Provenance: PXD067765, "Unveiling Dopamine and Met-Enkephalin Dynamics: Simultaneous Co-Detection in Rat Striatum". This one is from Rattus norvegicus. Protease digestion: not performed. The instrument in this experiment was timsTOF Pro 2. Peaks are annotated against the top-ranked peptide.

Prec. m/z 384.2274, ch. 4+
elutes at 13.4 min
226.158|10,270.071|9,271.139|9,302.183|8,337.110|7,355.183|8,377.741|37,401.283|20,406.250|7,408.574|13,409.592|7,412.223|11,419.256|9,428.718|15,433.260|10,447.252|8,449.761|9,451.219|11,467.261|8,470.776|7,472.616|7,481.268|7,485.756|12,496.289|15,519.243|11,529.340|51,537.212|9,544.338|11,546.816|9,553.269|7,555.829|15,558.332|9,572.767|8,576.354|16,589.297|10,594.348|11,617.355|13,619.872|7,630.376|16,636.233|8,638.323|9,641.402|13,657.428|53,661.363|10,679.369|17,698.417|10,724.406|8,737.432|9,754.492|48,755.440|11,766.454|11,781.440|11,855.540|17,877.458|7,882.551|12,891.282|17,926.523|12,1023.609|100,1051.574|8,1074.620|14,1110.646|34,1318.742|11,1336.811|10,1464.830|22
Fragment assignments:
* 401.283 = y3 +LRL
* 529.340 = y4 +Q
* 657.428 = y5 +K
* 754.492 = y6 +P
* 377.741 = y6(2+)
* 855.540 = y7 +T
* 1023.609 = y9 +PA
* 1110.646 = y10 +S
* 555.829 = y10(2+)
* 619.872 = y11(2+) +K
* 679.369 = b7
* 877.458 = b9 +TP
* 419.256 = y7-18(2+)
* 546.816 = y10-18(2+)
* 1318.742 = y12-17
* 406.250 = b4-18
* 661.363 = b7-18
* 481.268 = PKSPA internal
Candidate peptides:
  TPPKSPATPKQLRL [confident, 99%]
Mods: none | Elemental formula: C69H120N20O19 | Precursor error: -15.2 ppm | Matched intensity: 49% | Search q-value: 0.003 | Protein: Microtubule-associated protein 2 (Map2, P15146)